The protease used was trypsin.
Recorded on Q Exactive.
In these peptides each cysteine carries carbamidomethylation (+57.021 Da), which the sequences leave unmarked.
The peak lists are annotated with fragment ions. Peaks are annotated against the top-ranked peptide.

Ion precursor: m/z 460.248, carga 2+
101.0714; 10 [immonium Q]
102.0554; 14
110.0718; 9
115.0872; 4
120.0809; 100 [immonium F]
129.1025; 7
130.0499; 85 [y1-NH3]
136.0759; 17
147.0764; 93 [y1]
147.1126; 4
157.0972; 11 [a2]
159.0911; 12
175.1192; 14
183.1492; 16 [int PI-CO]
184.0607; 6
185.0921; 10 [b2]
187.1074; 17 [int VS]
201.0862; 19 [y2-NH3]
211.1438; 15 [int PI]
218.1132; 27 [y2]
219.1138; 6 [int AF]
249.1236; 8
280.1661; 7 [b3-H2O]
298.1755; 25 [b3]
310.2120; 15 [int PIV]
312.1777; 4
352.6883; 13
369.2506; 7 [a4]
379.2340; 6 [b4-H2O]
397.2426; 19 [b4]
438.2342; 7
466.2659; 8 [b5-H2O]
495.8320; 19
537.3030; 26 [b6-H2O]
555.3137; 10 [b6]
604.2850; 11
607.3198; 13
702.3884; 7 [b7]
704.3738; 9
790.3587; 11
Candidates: {"SPIVSAFAQ": "99%"}
Mods: none
Calculated mass: 918.4811 Da
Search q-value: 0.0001
Precursor neutral mass: 918.481 Da
Order not shown by the fragments: S1-P2, S5-A6